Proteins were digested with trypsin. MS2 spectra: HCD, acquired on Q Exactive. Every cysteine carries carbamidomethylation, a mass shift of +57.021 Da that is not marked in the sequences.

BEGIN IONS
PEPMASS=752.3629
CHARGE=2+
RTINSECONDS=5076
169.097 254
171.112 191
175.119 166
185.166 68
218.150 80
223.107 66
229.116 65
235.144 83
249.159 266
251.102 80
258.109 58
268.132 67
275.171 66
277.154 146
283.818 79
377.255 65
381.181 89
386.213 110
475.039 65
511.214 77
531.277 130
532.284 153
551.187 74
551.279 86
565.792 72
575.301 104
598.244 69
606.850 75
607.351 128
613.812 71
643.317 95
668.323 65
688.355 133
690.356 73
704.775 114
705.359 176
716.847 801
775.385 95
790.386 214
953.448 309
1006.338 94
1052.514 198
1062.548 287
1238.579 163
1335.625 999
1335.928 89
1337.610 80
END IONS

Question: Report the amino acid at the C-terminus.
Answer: The residue is arginine (R).

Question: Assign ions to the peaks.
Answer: y1 (175.119), y3 (386.213), y6 (643.317), y7 (790.386), y8 (953.448), y9 (1052.514), y11 (1238.579), y12 (1335.625), y12 2+ (668.323), y13 2+ (716.847), b2 (169.097), b6 (551.279), internal EV (229.116), internal AGE (258.109)

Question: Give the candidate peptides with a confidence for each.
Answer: APPGEVYFAGENPR (very strong)

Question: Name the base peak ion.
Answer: The peak at m/z 1335.625 comes from y12, that is, the last 12 residues (PGEVYFAGENPR), charge 1+.

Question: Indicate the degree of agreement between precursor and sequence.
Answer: Since the calculated m/z is 752.3650, the error works out to -2.8 ppm.